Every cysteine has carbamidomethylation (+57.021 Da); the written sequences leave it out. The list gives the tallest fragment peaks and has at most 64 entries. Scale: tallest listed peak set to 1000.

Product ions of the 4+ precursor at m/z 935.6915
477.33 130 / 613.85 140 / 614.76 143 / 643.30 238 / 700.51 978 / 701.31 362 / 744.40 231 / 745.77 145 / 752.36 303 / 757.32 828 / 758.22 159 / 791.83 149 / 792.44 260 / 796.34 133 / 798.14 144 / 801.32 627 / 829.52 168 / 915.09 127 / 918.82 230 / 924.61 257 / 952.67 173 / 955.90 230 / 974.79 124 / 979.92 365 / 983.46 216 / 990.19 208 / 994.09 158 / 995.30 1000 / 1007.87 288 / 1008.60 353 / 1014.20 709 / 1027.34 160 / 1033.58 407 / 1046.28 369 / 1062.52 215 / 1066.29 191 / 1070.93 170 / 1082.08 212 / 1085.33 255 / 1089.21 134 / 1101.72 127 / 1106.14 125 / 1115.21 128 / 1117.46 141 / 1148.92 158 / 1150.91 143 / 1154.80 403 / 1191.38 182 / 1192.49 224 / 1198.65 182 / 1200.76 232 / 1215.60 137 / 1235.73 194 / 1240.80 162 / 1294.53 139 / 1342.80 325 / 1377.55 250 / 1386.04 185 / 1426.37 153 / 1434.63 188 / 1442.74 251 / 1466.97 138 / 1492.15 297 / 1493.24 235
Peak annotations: y(6) = 643.30, y(7) +G = 700.51, y(8) +G = 757.32, y(22)^2 = 1070.93, b(13)^2 = 613.85, b(15)^2 +NF = 744.40, b(16)^2 +L = 801.32, b(20)^2 = 1007.87, b(22)^2 +TL = 1115.21, b(27)^2 = 1342.80, b(28)^2 +S = 1386.04, b(29)^2 +L = 1442.74, b(30)^2 +V = 1492.15, b(22)-H2O^2 = 1106.14, b(24)-H3PO4^2 = 1150.91, y(24)^2 or b(25)-H3PO4^2 = 1200.76, y(8) 13C = 758.22
Candidates, best first:
  QGGSGKPGGAS[Phospho]M[Oxidation]DNFLPDDSTLGLVGESLVGGPATLNK (unlikely, 35%)
  QGGS[Phospho]GKPGGASM[Oxidation]DNFLPDDSTLGLVGESLVGGPATLNK (unlikely, 35%)
  QGGSGKPGGASM[Oxidation]DNFLPDDS[Phospho]TLGLVGESLVGGPATLNK (unlikely, 10%)
Measured neutral mass: 3738.737 Da

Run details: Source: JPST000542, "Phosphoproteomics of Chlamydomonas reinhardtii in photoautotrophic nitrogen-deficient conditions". Recorded for this sample: organism: Chlamydomonas reinhardtii; material: cells; medium: photoautotrophic, nitrogen-deficient, air with 5% CO2. The digesting enzyme was trypsin. Spectra were acquired on LTQ Orbitrap. Expect fragment mass errors of up to 0.5 m/z.